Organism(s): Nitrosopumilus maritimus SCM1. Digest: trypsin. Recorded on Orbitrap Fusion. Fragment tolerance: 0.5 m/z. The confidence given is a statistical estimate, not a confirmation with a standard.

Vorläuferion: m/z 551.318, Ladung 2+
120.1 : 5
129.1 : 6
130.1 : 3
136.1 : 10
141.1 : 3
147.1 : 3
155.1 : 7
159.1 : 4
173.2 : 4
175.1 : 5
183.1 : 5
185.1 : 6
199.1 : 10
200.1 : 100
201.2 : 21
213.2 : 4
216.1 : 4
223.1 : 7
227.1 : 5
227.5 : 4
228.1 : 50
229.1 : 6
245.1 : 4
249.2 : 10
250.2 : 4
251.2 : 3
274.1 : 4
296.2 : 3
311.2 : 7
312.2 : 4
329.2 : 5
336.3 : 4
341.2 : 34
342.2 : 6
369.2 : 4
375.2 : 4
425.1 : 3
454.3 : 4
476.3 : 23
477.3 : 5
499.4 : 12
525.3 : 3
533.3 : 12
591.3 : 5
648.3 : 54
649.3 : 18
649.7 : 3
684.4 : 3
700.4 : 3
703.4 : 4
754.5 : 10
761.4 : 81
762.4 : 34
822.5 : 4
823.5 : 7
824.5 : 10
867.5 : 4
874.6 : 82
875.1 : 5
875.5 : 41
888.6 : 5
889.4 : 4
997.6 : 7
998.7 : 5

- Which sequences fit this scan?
  NIIIGDTISR 0.99

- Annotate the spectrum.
    175.1 y1
  375.2 y3
  476.3 y4
  591.3 y5
  296.2 y5^2
  648.3 y6
  761.4 y7
  874.6 y8
  228.1 b2
  341.2 b3
  454.3 b4
  245.1 y2-NH3
  822.5 b8-H2O
  823.5 b8-NH3
  200.1 a2
  477.3 y4+i
  649.3 y6+i
  762.4 y7+i